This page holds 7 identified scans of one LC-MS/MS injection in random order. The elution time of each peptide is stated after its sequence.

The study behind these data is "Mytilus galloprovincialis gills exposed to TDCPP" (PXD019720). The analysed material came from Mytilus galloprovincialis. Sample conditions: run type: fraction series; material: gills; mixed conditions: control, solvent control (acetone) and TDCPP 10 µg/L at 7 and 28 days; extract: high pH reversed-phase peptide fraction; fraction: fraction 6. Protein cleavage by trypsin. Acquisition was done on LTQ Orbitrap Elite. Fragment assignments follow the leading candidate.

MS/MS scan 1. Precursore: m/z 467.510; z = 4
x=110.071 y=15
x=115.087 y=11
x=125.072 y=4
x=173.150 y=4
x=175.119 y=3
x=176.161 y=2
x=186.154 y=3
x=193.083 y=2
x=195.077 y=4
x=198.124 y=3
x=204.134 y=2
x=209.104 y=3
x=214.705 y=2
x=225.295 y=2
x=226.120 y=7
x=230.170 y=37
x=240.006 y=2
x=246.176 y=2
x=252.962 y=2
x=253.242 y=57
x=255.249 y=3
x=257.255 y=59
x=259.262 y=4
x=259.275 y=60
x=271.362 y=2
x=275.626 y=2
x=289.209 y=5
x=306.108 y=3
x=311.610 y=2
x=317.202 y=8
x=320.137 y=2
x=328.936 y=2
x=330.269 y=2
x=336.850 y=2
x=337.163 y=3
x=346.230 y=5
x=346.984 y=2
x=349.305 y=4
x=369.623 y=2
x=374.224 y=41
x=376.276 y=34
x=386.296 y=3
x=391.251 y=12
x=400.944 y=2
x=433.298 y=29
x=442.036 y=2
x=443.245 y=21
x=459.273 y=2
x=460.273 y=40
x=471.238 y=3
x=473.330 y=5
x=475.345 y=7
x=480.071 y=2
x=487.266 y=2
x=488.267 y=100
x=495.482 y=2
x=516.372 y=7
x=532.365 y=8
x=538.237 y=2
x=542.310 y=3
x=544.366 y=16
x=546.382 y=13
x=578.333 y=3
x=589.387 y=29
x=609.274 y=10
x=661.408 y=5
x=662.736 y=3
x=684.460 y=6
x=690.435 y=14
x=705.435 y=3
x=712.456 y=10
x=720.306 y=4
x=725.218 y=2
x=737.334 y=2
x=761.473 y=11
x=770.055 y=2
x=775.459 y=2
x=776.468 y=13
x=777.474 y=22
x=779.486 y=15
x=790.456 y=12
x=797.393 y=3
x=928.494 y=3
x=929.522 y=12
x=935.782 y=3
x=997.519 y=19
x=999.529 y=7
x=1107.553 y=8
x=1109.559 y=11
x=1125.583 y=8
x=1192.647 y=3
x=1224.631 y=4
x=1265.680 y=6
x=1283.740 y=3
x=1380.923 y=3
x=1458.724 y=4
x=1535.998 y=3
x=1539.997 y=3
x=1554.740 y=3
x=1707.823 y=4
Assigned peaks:
mz,ion
376.276,y1 +K[TMT6plex]
433.298,y2 +G
546.382,y3 +L
661.408,y4 +D
790.456,y5 +E
542.310,y7 2+ +HR
317.202,b1 +[TMT6plex]-S
374.224,b2 +G
488.267,b3 +N
929.522,y6-NH3
1265.680,y9-NH3
471.238,b3-NH3
289.209,a1
346.230,a2
460.273,a3
337.163,internal QAH
538.237,internal HRED
110.071,imm(H)
230.170,cleaved tag
What it could be:
1. [TMT6plex]-SGNPQAHREDLGK[TMT6plex] (confidence 0.99)
Eluted at 36.4 min

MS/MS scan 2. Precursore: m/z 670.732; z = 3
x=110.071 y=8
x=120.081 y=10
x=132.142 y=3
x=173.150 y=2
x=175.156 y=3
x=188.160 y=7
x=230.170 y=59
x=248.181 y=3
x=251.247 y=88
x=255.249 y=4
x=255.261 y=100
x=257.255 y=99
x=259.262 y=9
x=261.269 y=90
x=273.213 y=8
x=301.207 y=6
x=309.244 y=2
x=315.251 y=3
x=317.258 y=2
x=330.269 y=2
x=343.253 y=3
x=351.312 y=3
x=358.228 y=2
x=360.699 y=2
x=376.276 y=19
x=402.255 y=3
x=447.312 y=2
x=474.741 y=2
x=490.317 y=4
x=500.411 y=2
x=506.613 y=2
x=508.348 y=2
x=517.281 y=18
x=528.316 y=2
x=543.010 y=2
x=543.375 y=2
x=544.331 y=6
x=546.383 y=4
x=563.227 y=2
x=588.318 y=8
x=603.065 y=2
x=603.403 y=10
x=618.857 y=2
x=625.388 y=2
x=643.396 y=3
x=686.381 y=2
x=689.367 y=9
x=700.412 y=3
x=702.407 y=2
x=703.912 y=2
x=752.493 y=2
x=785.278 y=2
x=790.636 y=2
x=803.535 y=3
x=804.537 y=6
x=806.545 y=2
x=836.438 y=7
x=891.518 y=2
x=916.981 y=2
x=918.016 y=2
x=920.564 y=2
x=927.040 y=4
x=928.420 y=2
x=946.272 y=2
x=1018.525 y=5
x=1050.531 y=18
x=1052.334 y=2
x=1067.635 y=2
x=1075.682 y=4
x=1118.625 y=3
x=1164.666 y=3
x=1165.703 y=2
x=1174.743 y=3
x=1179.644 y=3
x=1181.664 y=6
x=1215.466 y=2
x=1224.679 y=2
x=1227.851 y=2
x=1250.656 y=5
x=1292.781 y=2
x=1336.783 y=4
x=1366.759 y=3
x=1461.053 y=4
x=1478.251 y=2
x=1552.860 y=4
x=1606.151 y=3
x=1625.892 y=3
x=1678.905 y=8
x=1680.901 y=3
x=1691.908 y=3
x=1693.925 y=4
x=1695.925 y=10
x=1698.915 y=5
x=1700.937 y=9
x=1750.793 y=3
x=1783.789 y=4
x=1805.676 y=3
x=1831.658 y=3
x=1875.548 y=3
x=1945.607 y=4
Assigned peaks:
mz,ion
376.276,y1 +K[TMT6plex]
490.317,y2 +N
603.403,y3 +L
1075.682,y5 +DK[TMT6plex]
301.207,b1 +[TMT6plex]-A
402.255,b2 +T
517.281,b3 +D
588.318,b4 +A
689.367,b5 +T
836.438,b6 +F
1050.531,b8 +VD
273.213,a1
120.081,imm(F)
230.170,cleaved tag
What it could be:
1. [TMT6plex]-ATDATFVDK[TMT6plex]LNK[TMT6plex] (confidence 0.99)
Eluted at 118.2 min

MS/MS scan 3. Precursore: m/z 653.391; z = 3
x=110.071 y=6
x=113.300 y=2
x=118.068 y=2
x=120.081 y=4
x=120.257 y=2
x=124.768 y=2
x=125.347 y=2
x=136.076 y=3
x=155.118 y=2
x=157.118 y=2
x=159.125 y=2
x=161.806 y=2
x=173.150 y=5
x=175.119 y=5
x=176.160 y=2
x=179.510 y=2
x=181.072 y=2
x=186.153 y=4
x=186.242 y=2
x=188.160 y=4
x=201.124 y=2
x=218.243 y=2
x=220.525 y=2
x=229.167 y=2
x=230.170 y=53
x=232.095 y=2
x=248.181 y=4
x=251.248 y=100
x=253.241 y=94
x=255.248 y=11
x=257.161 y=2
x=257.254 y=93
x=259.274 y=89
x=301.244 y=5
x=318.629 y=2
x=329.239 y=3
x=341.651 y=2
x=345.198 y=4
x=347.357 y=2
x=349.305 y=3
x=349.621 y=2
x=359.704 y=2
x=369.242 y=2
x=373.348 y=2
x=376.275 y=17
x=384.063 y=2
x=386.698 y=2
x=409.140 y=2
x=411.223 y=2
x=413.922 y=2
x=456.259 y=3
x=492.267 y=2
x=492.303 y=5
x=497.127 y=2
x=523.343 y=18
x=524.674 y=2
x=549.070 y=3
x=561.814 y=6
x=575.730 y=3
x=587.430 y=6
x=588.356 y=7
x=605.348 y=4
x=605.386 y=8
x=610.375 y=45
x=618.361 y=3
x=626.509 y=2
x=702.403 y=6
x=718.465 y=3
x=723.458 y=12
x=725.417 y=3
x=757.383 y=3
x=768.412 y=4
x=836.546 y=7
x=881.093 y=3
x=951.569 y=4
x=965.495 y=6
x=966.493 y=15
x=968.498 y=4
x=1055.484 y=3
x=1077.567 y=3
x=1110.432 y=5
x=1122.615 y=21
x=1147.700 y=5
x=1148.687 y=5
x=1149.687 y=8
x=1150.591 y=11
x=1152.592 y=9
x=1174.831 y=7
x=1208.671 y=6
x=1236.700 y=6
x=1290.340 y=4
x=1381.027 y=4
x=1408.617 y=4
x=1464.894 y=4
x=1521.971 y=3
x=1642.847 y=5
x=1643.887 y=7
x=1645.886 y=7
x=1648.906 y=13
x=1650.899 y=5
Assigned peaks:
mz,ion
376.275,y1 +K[TMT6plex]
523.343,y2 +F
610.375,y3 +S
723.458,y4 +L
836.546,y5 +L
951.569,y6 +D
1208.671,y8 +EQ
587.430,b1 +[TMT6plex]-K[TMT6plex]
1122.615,b5
561.814,b5 2+
618.361,b6 2+ +L
120.081,imm(F)
136.076,imm(Y)
230.170,cleaved tag
What it could be:
1. [TMT6plex]-K[TMT6plex]YEQDLLSFK[TMT6plex] (confidence 0.99)
Eluted at 135.0 min

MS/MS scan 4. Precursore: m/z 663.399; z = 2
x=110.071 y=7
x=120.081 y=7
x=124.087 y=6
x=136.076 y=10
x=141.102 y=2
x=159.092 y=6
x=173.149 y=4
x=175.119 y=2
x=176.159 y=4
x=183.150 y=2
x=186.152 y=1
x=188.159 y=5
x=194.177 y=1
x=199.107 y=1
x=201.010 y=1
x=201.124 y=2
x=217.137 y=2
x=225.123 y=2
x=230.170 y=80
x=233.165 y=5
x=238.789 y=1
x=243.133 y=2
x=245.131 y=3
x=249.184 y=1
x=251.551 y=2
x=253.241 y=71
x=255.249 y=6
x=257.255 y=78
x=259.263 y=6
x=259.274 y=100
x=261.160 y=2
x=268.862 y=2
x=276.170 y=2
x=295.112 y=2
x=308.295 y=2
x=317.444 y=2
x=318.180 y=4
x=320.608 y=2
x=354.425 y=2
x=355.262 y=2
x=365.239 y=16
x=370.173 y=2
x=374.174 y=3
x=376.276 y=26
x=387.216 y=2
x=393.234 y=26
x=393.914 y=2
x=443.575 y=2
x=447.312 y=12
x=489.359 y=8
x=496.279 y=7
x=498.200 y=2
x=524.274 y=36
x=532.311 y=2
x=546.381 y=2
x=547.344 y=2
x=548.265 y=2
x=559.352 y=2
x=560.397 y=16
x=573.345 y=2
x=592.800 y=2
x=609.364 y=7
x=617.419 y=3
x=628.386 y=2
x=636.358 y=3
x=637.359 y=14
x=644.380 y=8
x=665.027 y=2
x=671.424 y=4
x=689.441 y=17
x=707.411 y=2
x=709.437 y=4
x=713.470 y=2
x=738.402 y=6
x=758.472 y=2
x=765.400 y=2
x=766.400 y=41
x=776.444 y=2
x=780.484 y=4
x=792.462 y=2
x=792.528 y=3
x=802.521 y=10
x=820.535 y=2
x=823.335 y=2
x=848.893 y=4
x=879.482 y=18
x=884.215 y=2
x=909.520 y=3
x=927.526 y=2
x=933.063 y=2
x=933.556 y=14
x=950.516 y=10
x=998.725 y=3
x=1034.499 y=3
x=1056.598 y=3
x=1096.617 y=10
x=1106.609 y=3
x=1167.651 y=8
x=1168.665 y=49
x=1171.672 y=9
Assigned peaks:
mz,ion
376.276,y1 +K[TMT6plex]
447.312,y2 +A
560.397,y3 +I
689.441,y4 +E
802.521,y5 +I
933.556,y6 +M
393.234,b1 +[TMT6plex]-Y
524.274,b2 +M
637.359,b3 +I
766.400,b4 +E
879.482,b5 +I
950.516,b6 +A
671.424,y4-H2O
365.239,a1
496.279,a2
609.364,a3
738.402,a4
374.174,internal MIE
136.076,imm(Y)
230.170,cleaved tag
What it could be:
1. [TMT6plex]-YMIEIAK[TMT6plex] (confidence 0.99)
Eluted at 133.3 min

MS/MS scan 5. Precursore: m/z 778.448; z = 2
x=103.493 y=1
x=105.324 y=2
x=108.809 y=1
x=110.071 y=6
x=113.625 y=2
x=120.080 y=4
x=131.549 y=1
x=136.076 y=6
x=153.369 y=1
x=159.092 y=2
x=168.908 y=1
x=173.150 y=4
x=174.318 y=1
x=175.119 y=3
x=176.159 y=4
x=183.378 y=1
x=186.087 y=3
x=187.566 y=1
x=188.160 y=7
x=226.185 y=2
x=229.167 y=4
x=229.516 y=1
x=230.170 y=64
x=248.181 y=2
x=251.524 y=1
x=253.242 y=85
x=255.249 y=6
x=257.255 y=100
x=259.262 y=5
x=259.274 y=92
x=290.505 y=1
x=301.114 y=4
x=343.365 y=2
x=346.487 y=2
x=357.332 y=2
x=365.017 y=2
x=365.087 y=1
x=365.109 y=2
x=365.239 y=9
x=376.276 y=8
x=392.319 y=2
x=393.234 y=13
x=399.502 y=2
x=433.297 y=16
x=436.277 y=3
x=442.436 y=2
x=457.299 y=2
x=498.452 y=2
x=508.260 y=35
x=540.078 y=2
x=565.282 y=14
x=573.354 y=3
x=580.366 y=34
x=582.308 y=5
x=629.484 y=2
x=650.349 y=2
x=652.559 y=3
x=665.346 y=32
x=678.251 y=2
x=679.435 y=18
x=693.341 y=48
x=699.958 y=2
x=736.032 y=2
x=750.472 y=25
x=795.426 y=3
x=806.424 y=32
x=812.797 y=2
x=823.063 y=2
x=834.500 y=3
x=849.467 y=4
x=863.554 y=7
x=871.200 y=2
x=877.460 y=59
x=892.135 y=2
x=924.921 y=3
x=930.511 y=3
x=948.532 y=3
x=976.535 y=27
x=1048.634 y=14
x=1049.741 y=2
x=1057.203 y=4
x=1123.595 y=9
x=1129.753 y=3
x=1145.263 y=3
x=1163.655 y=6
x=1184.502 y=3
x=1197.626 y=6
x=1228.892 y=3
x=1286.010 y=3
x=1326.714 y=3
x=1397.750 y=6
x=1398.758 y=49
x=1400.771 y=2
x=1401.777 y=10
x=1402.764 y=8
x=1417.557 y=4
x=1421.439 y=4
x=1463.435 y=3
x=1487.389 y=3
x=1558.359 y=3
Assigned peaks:
mz,ion
376.276,y1 +K[TMT6plex]
433.297,y2 +G
580.366,y3 +F
679.435,y4 +V
750.472,y5 +A
863.554,y6 +I
1048.634,y8 +GQ
1163.655,y9 +D
393.234,b1 +[TMT6plex]-Y
508.260,b2 +D
565.282,b3 +G
693.341,b4 +Q
806.424,b5 +I
877.460,b6 +A
976.535,b7 +V
1123.595,b8 +F
365.239,a1
665.346,a4
849.467,a6
948.532,a7
301.114,internal DGQ
120.080,imm(F)
136.076,imm(Y)
230.170,cleaved tag
What it could be:
1. [TMT6plex]-YDGQIAVFGK[TMT6plex] (confidence 0.99)
Eluted at 138.6 min

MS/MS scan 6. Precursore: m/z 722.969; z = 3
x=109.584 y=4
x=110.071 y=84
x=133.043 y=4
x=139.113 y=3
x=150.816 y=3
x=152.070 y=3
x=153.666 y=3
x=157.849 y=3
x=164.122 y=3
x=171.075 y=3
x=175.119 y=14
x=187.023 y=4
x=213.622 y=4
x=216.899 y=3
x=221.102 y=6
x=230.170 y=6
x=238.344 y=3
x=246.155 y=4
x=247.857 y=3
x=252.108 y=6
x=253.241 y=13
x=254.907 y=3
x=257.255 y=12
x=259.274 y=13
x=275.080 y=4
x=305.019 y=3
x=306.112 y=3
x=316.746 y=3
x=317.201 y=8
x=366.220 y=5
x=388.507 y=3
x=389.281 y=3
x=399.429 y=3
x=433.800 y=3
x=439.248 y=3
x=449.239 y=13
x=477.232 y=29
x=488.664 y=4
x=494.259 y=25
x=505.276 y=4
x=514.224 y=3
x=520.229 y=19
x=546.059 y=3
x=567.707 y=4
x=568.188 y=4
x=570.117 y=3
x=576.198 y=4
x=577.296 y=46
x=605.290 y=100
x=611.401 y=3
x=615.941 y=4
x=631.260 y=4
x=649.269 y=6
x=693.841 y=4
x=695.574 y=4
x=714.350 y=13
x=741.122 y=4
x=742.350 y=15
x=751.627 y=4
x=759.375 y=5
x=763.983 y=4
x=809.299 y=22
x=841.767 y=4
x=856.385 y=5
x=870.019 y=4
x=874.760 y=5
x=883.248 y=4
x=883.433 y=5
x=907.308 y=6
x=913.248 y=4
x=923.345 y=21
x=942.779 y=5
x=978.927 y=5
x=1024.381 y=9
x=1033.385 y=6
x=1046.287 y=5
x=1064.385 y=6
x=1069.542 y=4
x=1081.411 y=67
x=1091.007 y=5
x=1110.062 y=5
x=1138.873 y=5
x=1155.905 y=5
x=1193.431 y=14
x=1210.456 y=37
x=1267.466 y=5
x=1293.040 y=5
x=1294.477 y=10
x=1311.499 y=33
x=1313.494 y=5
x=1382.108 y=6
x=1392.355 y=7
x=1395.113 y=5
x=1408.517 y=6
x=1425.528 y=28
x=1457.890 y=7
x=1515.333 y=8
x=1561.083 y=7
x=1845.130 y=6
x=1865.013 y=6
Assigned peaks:
mz,ion
175.119,y1 +R
246.155,y2 +A
520.229,y4 +NC[Carbamidomethyl]
649.269,y5 +E
809.299,y6 +C[Carbamidomethyl]
923.345,y7 +N
1024.381,y8 +T
1081.411,y9 +G
1210.456,y10 +E
1311.499,y11 +T
1425.528,y12 +N
317.201,b1 +[TMT6plex]-S
477.232,b2 +C[Carbamidomethyl]
605.290,b3 +Q
742.350,b4 +H
856.385,b5 +N
252.108,y4-NH3 2+
631.260,y5-H2O
1064.385,y9-NH3
1193.431,y10-NH3
1294.477,y11-NH3
1408.517,y12-NH3
449.239,a2
577.296,a3
714.350,a4
275.080,internal NC[Carbamidomethyl]
110.071,imm(H)
133.043,imm(C(cam))
230.170,cleaved tag
What it could be:
1. [TMT6plex]-SC[Carbamidomethyl]QHNTEGTNC[Carbamidomethyl]ENC[Carbamidomethyl]AR (confidence 0.99)
Eluted at 17.6 min

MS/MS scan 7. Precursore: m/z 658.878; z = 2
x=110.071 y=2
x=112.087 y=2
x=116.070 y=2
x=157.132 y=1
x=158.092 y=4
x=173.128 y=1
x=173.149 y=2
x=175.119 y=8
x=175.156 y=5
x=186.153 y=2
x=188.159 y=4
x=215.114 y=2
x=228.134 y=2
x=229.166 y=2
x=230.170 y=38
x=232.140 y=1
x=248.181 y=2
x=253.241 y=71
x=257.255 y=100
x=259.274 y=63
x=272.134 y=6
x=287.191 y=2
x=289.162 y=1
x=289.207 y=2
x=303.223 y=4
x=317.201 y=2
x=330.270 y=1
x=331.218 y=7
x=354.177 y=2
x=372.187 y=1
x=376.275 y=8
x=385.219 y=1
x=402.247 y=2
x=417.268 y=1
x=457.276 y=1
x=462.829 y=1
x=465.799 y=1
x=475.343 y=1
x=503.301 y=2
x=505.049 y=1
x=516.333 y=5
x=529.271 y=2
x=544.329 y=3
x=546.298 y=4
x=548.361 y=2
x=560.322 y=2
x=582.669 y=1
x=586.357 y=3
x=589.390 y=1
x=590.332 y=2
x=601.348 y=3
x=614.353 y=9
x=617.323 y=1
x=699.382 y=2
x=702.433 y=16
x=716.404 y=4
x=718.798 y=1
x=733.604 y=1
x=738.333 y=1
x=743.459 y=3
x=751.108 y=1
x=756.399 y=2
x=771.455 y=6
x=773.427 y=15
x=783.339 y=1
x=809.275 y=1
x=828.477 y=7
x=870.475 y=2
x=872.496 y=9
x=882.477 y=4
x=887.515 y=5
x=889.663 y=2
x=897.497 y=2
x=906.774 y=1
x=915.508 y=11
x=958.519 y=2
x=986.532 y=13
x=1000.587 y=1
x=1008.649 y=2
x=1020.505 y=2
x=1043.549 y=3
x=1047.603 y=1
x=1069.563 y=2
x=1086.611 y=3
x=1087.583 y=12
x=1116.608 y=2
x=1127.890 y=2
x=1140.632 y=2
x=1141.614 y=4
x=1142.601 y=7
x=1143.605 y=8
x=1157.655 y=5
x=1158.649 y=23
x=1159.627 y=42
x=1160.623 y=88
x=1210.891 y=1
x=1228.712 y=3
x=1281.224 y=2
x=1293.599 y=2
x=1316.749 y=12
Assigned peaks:
mz,ion
175.119,y1 +R
232.140,y2 +G
289.162,y3 +G
402.247,y4 +I
546.298,y6 +GS
716.404,y8 +GI
773.427,y9 +G
872.496,y10 +V
986.532,y11 +N
331.218,b1 +[TMT6plex]-T
544.329,b3 +NV
601.348,b4 +G
771.455,b6 +GI
828.477,b7 +G
915.508,b8 +S
158.092,y1-NH3
215.114,y2-NH3
272.134,y3-NH3
385.219,y4-NH3
529.271,y6-NH3
699.382,y8-NH3
756.399,y9-NH3
897.497,b8-H2O
303.223,a1
417.268,a2
516.333,a3
743.459,a6
887.515,a8
1316.749,prec
112.087,imm(R-NH3)
230.170,cleaved tag
What it could be:
1. [TMT6plex]-TNVGGIGSIGGR (confidence 0.99)
Eluted at 86.7 min